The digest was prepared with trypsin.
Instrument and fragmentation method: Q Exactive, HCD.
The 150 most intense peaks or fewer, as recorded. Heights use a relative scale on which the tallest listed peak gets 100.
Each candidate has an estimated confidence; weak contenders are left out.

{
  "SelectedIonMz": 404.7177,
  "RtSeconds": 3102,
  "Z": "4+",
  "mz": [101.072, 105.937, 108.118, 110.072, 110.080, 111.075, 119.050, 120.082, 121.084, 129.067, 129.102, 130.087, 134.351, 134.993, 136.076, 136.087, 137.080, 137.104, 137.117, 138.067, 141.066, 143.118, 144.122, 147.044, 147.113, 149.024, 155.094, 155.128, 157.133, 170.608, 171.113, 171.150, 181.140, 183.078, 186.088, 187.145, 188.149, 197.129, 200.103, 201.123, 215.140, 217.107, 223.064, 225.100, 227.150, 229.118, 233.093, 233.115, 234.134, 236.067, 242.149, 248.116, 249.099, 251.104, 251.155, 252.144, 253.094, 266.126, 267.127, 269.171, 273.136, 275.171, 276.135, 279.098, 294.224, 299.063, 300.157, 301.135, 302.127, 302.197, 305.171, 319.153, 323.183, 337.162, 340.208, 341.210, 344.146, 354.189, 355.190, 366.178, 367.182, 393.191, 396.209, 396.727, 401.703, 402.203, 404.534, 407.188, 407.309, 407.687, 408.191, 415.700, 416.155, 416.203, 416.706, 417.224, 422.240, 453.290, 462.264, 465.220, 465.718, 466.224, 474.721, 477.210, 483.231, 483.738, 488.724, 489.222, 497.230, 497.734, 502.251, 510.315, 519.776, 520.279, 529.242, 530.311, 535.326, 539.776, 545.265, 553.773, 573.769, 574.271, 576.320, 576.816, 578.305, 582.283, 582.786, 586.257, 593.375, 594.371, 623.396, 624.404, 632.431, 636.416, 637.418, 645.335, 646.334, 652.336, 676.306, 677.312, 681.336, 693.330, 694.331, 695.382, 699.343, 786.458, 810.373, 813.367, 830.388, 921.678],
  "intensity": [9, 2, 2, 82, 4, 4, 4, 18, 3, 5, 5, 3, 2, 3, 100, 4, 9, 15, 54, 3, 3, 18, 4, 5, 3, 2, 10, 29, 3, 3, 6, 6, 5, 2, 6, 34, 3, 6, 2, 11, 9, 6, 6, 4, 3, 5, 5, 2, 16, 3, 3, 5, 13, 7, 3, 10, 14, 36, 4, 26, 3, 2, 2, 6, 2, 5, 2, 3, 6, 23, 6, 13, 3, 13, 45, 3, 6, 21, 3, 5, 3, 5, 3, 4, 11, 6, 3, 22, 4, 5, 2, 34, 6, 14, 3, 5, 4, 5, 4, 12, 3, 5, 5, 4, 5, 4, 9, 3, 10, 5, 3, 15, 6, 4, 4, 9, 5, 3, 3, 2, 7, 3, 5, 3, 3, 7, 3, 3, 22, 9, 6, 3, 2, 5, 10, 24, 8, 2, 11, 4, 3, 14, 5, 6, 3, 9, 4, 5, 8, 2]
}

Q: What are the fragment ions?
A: 155.128 = y1, 269.171 = y2, 340.208 = y3, 170.608 = y3^2+, 453.290 = y4, 227.150 = y4^2+, 510.315 = y5, 623.396 = y6, 786.458 = y7, 462.264 = y8^2+, 519.776 = y9^2+, 576.320 = y10^2+, 266.126 = b2, 337.162 = b3, 465.220 = b4, 233.115 = b4^2+, 578.305 = b5, 693.330 = b6, 830.388 = b7, 415.700 = b7^2+, 497.230 = b8^2+, 553.773 = b9^2+, 582.283 = b10^2+, 137.117 = y1-H2O, 252.144 = y2-NH3, 323.183 = y3-NH3, 248.116 = b2-H2O, 249.099 = b2-NH3, 319.153 = b3-H2O, 676.306 = b6-NH3, 813.367 = b7-NH3, 407.188 = b7-NH3^2+, 488.724 = b8-NH3^2+, 545.265 = b9-NH3^2+, 573.769 = b10-NH3^2+, 143.118 = int(LG-CO), 171.113 = int(LG), 186.088 = int(AN), 200.103 = int(QA), 201.123 = int(ID-CO), 225.100 = int(DH-CO), 229.118 = int(ID), 242.149 = int(QI), 253.094 = int(DH), 366.178 = int(IDH), 416.155 = int(DHY), 529.242 = int(IDHY), 101.072 = imm(Q), 110.072 = imm(H), 136.076 = imm(Y), 111.075 = imm(H) iso1, 137.080 = imm(Y) iso1, 144.122 = int(LG-CO) iso1, 267.127 = b2 iso1, 341.210 = y3 iso1, 407.687 = b7-NH3^2+ iso1, 408.191 = b7-NH3^2+ iso2, 416.203 = b7^2+ iso1, 416.706 = b7^2+ iso2, 466.224 = b4 iso1, 489.222 = b8-NH3^2+ iso1, 497.734 = b8^2+ iso1, 520.279 = y9^2+ iso1, 574.271 = b10-NH3^2+ iso1, 582.786 = b10^2+ iso1, 624.404 = y6 iso1, 677.312 = b6-NH3 iso1, 694.331 = b6 iso1

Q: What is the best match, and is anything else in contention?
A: HQAQIDHYLGLANK[+8.0142], confident

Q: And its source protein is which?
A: Reticulon-4 (RTN4, Q9NQC3), residues 1158 to 1171.

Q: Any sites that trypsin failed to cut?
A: Zero missed sites.